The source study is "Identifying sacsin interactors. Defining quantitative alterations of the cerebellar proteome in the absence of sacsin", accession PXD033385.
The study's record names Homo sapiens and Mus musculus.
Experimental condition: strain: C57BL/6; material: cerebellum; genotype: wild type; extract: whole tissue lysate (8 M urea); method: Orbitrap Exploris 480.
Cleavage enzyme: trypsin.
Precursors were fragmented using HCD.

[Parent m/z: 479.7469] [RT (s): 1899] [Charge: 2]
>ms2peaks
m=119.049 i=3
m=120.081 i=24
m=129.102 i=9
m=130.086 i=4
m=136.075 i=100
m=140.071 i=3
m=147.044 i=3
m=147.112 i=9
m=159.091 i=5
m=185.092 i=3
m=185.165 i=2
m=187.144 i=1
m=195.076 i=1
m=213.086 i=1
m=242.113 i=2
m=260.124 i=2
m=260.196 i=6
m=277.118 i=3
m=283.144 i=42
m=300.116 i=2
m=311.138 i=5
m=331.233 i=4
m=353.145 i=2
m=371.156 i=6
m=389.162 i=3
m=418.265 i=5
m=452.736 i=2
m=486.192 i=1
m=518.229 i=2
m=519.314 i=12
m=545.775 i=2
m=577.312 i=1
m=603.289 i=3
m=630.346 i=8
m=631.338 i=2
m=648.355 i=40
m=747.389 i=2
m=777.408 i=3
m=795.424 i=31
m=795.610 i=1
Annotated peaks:
- 147.112: y1
- 260.196: y2
- 331.233: y3
- 418.265: y4
- 519.314: y5
- 648.355: y6
- 795.424: y7
- 311.138: b2
- 129.102: y1-H2O
- 130.086: y1-NH3
- 630.346: y6-H2O
- 777.408: y7-H2O
- 283.144: a2
- 242.113: int. TSA-H2O
- 260.124: int. TSA
- 277.118: int. FE
- 120.081: Imm-F
- 136.075: Imm-Y
Sequence: YFETSALK
Estimated probability: 0.99
Also possible: n/a
Formula: C45H67N9O14
Monoisotopic mass: 957.4807 Da
Matched intensity: 86%
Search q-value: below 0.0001
Order not fixed by the main ion series: none